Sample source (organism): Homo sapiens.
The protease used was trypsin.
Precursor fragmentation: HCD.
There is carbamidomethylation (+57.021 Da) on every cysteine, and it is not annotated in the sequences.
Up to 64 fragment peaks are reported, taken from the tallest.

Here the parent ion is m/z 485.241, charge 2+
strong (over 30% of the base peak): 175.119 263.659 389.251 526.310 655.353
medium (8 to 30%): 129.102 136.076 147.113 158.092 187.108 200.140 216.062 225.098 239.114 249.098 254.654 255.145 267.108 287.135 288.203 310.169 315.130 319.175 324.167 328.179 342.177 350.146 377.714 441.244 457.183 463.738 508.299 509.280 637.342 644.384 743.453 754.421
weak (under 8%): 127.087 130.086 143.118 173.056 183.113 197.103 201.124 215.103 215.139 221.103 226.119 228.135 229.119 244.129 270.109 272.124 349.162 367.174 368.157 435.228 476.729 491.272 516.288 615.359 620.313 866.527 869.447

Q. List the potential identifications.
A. (carb)-GDVEHTIR
Est. probability: 99%

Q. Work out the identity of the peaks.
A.
- 175.119: y1
- 288.203: y2
- 389.251: y3
- 526.310: y4
- 263.659: y4 2+
- 655.353: y5
- 328.179: y5 2+
- 754.421: y6
- 377.714: y6 2+
- 869.447: y7
- 435.228: y7 2+
- 216.062: b2
- 315.130: b3
- 158.092: y1-NH3
- 508.299: y4-H2O
- 509.280: y4-NH3
- 254.654: y4-H2O 2+
- 255.145: y4-NH3 2+
- 637.342: y5-H2O
- 319.175: y5-H2O 2+
- 287.135: a3
- 476.729: p-NH3 2+
- 187.108: internal DV-CO
- 201.124: internal VE-CO
- 215.103: internal DV
- 215.139: internal TI
- 221.103: internal HT-H2O
- 229.119: internal VE
- 239.114: internal HT
- 249.098: internal EH-H2O
- 267.108: internal EH
- 350.146: internal EHT-H2O
- 368.157: internal EHT

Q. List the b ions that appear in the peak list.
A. b2 and b3.

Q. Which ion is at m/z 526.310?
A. m/z 526.310, ion y4, the last 4 residues (HTIR), charge 1+.

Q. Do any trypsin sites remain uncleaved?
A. No missed sites.

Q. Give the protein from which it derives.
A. GMP reductase 2 (GMPR2, Q9P2T1), residues 299 to 306.